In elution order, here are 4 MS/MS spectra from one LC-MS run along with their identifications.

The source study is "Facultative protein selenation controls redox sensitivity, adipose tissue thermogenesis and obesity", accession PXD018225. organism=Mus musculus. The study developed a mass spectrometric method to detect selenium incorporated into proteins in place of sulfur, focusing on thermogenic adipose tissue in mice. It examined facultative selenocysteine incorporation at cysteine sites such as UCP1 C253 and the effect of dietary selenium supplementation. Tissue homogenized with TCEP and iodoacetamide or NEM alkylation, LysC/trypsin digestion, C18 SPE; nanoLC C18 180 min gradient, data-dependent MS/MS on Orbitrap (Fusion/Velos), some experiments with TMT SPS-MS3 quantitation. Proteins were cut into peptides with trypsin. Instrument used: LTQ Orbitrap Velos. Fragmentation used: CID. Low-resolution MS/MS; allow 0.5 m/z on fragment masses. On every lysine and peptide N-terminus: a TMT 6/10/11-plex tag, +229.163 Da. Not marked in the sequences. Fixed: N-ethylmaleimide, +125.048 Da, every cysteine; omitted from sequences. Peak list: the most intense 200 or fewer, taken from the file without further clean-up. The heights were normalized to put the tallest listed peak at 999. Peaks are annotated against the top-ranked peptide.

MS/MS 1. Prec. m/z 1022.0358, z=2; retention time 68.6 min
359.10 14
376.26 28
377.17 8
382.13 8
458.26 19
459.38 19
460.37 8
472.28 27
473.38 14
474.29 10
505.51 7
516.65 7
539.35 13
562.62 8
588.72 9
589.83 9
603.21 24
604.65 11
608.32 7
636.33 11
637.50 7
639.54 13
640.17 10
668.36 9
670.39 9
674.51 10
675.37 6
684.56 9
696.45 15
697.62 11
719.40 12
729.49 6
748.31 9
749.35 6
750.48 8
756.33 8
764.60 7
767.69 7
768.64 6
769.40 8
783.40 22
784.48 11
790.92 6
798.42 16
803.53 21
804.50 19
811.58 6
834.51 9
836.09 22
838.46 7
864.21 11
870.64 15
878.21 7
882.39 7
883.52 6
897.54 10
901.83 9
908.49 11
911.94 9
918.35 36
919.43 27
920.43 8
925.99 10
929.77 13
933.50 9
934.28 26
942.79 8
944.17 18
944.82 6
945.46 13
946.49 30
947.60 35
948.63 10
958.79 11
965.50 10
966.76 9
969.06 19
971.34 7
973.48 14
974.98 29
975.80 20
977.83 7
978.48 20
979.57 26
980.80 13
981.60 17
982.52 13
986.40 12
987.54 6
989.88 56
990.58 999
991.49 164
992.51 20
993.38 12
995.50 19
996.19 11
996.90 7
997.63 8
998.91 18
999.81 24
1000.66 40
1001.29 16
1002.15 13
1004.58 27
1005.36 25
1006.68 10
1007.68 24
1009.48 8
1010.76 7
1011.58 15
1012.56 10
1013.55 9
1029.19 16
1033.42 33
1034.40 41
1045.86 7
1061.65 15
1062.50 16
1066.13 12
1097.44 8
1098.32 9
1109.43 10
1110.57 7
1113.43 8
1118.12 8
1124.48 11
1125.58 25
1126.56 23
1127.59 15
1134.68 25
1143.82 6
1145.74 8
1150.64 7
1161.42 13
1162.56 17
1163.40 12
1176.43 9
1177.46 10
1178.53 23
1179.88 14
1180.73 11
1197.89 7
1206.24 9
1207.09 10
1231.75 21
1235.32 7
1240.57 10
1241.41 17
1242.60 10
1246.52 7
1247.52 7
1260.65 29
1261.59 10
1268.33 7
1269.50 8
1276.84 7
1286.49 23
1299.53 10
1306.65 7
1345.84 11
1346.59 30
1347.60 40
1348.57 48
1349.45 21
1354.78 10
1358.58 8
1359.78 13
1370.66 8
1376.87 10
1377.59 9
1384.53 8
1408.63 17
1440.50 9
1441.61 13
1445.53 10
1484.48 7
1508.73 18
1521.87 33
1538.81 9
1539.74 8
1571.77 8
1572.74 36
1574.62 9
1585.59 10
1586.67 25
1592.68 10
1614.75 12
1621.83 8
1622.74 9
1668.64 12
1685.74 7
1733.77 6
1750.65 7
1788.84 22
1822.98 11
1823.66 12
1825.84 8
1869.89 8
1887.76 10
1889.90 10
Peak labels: 376.26 = y1 +K, 783.40 = y4 +FLM(ox), 1125.58 = y7 +DQV, 472.28 = b2 +EI, 603.21 = b3 +M, 803.53 = b5 +AE, 918.35 = b6 +D, 1033.42 = b7 +D, 1260.65 = b9 +QV, 377.17 = y1 13C, 784.48 = y4 13C, 1126.56 = y7 13C, 1261.59 = b9 13C
Peptide: EIMAEDDQVFLM(ox)K (90%)
Modifications: oxidation on M12; Formula: C84[13C]8H149N17[15N]2O28S2; Bond coverage: 7 of 12; Order not shown by the fragments: E1-I2, A4-E5, Q8-V9, F10-M12

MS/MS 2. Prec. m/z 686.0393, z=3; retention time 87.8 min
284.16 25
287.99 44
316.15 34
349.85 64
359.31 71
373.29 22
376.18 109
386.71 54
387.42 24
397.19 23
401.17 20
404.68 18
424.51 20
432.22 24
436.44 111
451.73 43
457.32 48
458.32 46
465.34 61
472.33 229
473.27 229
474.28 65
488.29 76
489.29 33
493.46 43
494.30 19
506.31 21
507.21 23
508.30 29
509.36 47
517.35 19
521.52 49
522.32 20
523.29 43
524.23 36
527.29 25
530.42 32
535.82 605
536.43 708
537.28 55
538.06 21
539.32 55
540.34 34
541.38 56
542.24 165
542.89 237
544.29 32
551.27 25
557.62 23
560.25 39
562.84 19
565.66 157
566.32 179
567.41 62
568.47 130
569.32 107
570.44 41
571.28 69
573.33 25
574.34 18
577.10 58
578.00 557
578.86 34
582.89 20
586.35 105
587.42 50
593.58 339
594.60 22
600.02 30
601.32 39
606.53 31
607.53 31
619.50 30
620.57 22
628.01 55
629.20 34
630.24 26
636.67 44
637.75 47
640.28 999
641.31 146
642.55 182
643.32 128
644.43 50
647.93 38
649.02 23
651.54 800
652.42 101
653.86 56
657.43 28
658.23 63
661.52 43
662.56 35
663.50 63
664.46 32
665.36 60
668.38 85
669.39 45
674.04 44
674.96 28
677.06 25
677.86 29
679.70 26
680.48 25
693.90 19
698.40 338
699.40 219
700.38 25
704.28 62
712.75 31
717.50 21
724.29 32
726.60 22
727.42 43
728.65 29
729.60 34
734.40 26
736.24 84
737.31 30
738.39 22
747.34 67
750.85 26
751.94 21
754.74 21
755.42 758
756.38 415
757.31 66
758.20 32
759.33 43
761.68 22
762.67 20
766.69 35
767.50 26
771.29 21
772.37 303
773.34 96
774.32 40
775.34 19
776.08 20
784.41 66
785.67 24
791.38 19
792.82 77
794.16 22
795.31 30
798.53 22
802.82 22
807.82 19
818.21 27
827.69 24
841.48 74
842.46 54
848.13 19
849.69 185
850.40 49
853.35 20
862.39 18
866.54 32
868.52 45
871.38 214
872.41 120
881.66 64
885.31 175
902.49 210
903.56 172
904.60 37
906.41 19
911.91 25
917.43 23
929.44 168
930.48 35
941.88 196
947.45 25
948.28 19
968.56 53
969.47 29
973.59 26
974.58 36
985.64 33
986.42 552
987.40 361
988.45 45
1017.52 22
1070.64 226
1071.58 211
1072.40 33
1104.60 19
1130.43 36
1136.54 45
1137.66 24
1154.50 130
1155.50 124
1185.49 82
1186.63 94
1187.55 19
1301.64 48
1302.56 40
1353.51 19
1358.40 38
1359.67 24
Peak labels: 359.31 = y3 +ALR, 488.29 = y4 +E, 601.32 = y5 +L, 698.40 = y6 +P, 755.42 = y7 +G, 902.49 = y8 +F, 973.59 = y9 +A, 1070.64 = y10 +P, 535.82 = y10^2, 1185.49 = y11 +D, 593.58 = y11^2, 736.24 = y14^2 +GEV, 457.32 = b3 +GVA, 586.35 = b4 +E, 772.37 = b6 +GE, 871.38 = b7 +V, 436.44 = b7^2, 986.42 = b8 +D, 542.24 = b9^2 +P, 1154.50 = b10 +A, 578.00 = b10^2, 1301.64 = b11 +F, 651.54 = b11^2, 849.69 = b15^2, 941.88 = b17^2 +AL, 642.55 = b11-H2O^2 or y12^2, 885.31 = y17^2 or b16^2, 489.29 = y4 13C, 587.42 = b4 13C, 756.38 = y7 13C, 773.34 = b6 13C, 872.41 = b7 13C, 987.40 = b8 13C, 1302.56 = b11 13C
Peptide: GVAEGEVDPAFGPLEALR (99%)
Modifications: only the fixed ones; Formula: C89[13C]4H147N22[15N]O29; Bond coverage: 13 of 17; Order not shown by the fragments: G1-A3, G5-E6, A16-L17

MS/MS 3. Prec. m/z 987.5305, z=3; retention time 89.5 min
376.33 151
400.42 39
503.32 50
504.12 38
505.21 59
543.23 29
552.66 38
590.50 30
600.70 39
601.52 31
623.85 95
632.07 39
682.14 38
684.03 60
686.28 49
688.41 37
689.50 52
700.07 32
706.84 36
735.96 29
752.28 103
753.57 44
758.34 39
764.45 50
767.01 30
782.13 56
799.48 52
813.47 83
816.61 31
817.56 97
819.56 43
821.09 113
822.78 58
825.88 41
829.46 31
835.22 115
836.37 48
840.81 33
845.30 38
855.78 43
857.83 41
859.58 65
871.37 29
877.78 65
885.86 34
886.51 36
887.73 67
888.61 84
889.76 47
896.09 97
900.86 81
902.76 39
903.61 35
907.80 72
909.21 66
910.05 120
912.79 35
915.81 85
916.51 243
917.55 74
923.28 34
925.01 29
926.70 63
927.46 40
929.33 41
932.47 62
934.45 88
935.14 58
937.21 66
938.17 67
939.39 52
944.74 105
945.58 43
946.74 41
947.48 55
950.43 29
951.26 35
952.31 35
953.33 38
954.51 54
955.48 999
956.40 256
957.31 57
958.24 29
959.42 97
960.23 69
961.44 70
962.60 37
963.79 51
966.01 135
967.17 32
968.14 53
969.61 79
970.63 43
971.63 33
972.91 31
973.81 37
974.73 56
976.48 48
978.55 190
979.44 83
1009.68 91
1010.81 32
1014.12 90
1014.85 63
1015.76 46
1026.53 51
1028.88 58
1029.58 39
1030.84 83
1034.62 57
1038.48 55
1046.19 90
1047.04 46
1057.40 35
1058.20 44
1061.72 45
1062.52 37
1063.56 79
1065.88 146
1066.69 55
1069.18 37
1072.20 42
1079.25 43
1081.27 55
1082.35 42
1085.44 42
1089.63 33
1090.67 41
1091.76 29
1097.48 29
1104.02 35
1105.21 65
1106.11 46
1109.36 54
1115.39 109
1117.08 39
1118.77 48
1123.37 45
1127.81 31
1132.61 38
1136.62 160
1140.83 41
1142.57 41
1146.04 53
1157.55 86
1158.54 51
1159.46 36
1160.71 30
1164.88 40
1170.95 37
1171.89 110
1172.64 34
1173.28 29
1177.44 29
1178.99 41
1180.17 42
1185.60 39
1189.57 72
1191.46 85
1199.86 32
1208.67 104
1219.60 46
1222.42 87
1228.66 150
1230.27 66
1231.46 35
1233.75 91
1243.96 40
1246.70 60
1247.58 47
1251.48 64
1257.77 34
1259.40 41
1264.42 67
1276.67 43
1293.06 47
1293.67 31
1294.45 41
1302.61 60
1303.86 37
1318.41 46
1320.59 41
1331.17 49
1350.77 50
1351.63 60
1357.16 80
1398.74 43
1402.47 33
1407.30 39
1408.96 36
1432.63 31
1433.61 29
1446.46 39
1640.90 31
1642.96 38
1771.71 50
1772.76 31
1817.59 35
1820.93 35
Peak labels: 376.33 = y1 +K, 689.50 = y4 +ALE, 1189.57 = y8, 1320.59 = y9 +M, 1030.84 = y15^2, 813.47 = b6, 1029.58 = b8 +SE, 1157.55 = b9 +Q, 1398.74 = b11 +QL, 1640.90 = b13 +EL, 821.09 = b13^2, 1136.62 = b18^2, 1228.66 = b20^2 +AL, 1065.88 = y16-H2O^2 or y16-NH3^2, 1171.89 = y18-H2O^2 or b19^2, 1158.54 = b9 13C
Peptide: TAAQIVSEQQLELMQDQEALEK (90%)
Modifications: only the fixed ones; Formula: C121[13C]8H216N30[15N]2O44S; Bond coverage: 10 of 21; Order not shown by the fragments: T1-V6, Q10-L11, E12-L13, Q15-E18, A19-L20

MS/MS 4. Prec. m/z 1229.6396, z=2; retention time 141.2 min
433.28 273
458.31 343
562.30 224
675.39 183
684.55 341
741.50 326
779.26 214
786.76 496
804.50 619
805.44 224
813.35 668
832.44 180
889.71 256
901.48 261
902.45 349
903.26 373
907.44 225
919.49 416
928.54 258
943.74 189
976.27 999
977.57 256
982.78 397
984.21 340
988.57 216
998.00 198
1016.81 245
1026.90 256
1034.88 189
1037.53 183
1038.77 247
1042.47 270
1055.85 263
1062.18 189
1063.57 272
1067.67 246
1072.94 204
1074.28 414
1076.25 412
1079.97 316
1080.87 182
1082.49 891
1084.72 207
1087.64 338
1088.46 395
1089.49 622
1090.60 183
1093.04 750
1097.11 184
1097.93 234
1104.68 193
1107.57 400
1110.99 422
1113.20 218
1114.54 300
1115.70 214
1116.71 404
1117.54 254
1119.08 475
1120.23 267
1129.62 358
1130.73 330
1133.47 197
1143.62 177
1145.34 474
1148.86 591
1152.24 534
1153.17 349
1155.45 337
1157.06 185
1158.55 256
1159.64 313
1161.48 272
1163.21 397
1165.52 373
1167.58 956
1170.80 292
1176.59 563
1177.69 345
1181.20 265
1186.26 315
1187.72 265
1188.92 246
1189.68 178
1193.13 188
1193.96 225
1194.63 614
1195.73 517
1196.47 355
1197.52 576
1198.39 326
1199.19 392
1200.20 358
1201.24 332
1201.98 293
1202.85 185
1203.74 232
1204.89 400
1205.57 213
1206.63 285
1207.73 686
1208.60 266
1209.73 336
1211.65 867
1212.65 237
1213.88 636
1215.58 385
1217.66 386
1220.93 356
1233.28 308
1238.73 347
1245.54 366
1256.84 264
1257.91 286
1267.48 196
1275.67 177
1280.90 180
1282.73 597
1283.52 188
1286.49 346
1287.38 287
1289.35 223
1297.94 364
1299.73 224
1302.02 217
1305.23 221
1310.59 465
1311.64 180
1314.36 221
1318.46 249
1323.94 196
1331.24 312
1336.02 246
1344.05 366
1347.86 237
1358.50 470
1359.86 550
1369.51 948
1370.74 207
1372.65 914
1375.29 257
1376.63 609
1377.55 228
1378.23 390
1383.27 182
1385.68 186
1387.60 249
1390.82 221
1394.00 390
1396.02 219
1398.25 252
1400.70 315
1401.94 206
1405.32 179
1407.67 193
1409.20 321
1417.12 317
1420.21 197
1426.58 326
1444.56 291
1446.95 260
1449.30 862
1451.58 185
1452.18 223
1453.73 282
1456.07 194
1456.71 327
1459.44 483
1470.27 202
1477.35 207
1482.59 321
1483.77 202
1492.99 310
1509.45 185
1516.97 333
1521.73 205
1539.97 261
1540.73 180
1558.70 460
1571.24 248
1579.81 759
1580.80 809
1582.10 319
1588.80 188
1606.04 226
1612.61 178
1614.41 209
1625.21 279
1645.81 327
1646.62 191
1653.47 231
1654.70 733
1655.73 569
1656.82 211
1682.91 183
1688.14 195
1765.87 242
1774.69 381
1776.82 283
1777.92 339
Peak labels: 433.28 = y2 +GK, 562.30 = y3 +E, 675.39 = y4 +I, 804.50 = y5 +E, 919.49 = y6 +D, 1082.49 = y7 +Y, 1282.73 = y9 +SI, 1369.51 = y10 +S, 1482.59 = y11 +L, 1645.81 = y12 +Y, 1774.69 = y13 +E, 458.31 = b2 +DL, 813.35 = b5 +PEE, 1089.49 = b7 +YL, 1176.59 = b8 +S, 1376.63 = b10 +SI, 1654.70 = b12 +YD, 1158.55 = b8-H2O, 1521.73 = b11-H2O, 1220.93 = p-H2O^2, 805.44 = y5 13C, 1090.60 = b7 13C, 1177.69 = b8 13C, 1377.55 = b10 13C, 1483.77 = y11 13C, 1646.62 = y12 13C, 1655.73 = b12 13C
Peptide: DLPEEYLSSIYDEIEGK (99%)
Modifications: only the fixed ones; Formula: C105[13C]8H174N20[15N]2O38; Bond coverage: 12 of 16; Order not shown by the fragments: D1-L2, P3-E4, S9-I10, G16-K17